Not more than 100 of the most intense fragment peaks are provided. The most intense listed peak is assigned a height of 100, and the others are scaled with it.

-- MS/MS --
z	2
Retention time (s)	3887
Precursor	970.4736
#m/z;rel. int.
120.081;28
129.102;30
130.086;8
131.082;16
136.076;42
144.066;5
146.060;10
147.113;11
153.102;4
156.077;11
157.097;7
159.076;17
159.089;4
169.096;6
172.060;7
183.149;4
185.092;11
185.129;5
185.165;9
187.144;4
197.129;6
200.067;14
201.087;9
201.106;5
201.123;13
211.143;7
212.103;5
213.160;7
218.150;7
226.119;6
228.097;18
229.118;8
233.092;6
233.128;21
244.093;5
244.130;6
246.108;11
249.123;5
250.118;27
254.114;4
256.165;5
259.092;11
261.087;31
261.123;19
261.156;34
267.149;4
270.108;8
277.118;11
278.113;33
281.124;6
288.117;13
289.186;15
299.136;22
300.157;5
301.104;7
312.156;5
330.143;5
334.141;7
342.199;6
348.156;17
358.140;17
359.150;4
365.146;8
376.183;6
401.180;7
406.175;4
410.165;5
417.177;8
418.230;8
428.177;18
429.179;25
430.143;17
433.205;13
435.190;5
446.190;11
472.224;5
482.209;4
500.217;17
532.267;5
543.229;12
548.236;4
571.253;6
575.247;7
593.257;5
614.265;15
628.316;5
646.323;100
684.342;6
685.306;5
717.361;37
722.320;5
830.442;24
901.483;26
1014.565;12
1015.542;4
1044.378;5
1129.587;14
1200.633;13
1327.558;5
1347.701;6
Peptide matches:
1. SASAEFFADIALAPMEAAK 0.99
PTMs: none
Calculated monoisotopic mass: 1938.9397 Da
Precursor mass error: -3.6 ppm
Source protein: Solute carrier family 25 member 3 (Slc25a3, Q8VEM8)
Specificity: one end was not made by the enzyme
Order not shown by the fragments: S1-A2, A4-E5, P14-M15
What each peak is: 646.323 (y6), 717.361 (y7), 129.102 (y1-18), 120.081 (Imm-F), 901.483 (y9), 429.179 (int(APME)), 830.442 (y8), 299.136 (b4-18), 428.177 (b5-18), 228.097 (b3-18), 348.156 (int(AEF)), 358.140 (int(PME)), 500.217 (int(PMEAA)), 159.076 (b2), 131.082 (a2), 289.186 (y3), 1129.587 (y11), 288.117 (int(SAE)), 201.123 (y2-17), 1200.633 (y12), 1014.565 (y10), 147.113 (y1), 246.108 (b3), 446.190 (b5), 418.230 (y4), 130.086 (y1-17), 270.108 (int(SAE-18)), 334.141 (int(FAD)), 575.247 (b6-18), 218.150 (y2), 1347.701 (y13), 628.316 (y6-18), 256.165 (int(ALA)), 593.257 (b6), 435.190 (int(SAEF)), 722.320 (b7-18), 330.143 (int(AEF-18)), 300.157 (int(ADI))

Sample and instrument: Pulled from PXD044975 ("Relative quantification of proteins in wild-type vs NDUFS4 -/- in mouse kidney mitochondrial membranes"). Sample: Mus musculus. The study examines how loss of complex I subunit NDUFS4, in a mouse model of Leigh syndrome, affects complex I structure, assembly and function. This dataset gives label-free relative quantification of proteins in kidney mitochondrial membranes from wild-type and ndufs4 knockout littermates, with repeated injections of one sample per genotype. Recorded for this sample: material: kidney mitochondrial membranes; genotype: wild type; health: healthy; time: age 4-5 weeks. Peptides were generated by digestion with trypsin. Spectra were acquired by HCD fragmentation; the instrument was Q Exactive HF.